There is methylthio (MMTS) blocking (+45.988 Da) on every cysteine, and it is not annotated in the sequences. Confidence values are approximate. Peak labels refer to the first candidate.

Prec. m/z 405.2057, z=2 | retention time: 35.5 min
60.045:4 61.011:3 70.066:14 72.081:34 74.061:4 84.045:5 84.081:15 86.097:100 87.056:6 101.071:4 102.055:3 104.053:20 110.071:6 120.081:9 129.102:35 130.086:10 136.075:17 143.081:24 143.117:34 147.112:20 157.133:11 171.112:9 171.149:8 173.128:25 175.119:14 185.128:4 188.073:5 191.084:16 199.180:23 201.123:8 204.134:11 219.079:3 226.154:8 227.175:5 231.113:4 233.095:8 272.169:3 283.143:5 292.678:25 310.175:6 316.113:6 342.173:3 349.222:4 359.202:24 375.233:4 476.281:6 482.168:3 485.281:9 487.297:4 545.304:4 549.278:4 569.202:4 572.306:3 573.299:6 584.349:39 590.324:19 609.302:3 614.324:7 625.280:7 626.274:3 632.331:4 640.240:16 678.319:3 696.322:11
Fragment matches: 147.11: y1 | 310.18: y2 | 625.28: y5 | 696.32: y6 | 185.13: b2 | 129.10: y1-H2O | 130.09: y1-NH3 | 157.13: a2 | 316.11: int. ADE | 84.05: Imm-E-H2O | 84.08: Imm-K-NH3 | 86.10: Imm-L/I | 102.06: Imm-E | 136.08: Imm-Y
Candidate peptides:
- LADEAYK (prob. 90%)
Monoisotopic mass: 808.3967 Da; Error: +0.2 ppm; Matched intensity: 33%; Taxon: Saccharomyces cerevisiae

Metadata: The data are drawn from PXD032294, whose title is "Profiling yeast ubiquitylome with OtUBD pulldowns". Taxon: Saccharomyces cerevisiae. The sample: material: whole cell lysate, affinity pulldown eluate; medium: YPD; time: mid-exponential phase. The peptides result from digestion with trypsin. Spectra from Q Exactive.